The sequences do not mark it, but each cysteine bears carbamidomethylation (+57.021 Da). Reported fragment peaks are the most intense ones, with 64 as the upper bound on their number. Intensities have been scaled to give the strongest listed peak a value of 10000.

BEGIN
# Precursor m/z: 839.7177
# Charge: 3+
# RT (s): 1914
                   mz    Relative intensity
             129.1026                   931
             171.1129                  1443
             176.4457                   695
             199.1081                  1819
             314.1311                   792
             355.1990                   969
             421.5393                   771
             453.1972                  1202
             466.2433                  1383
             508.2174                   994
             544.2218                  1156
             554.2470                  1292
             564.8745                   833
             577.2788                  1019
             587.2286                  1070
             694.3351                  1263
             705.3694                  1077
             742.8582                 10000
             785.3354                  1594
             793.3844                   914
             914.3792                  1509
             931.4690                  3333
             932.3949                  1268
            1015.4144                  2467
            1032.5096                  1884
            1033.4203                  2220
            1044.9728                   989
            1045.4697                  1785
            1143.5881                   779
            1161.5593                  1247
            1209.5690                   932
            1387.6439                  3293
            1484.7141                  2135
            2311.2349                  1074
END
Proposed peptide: TPTEN[Deamidated]GTTETPPEETPEKATEEK
Confidence in the match: very high
Other candidates: n/a
Modifications: deamidation on N5; Chemical formula: C104H165N25O47; Cleavages seen: 11 of 22; Precursor neutral mass: 2516.131 Da; Order taken from the database: T1-P2, T3-E4, G6-E9, P12-E13, P16-E17, A19-K23
Peak annotations:
129.1026 y1-H2O
171.1129 a2
199.1081 b2
355.1990 internal-PEK
453.1972 internal-PPEE
466.2433 y8++
544.2218 b5
554.2470 internal-PPEET
577.2788 y5
694.3351 y12++
705.3694 y6
742.8582 y13++
785.3354 b8-H2O
793.3844 y14++
914.3792 b9-H2O
931.4690 y8
932.3949 b9
1015.4144 b10-H2O
1032.5096 y9
1033.4203 b10
1044.9728 y19++
1045.4697 y19++ 13C
1161.5593 y10
1387.6439 y12
1484.7141 y13

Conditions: Proteolytic enzyme: trypsin. Data were collected with HCD fragmentation on Q Exactive.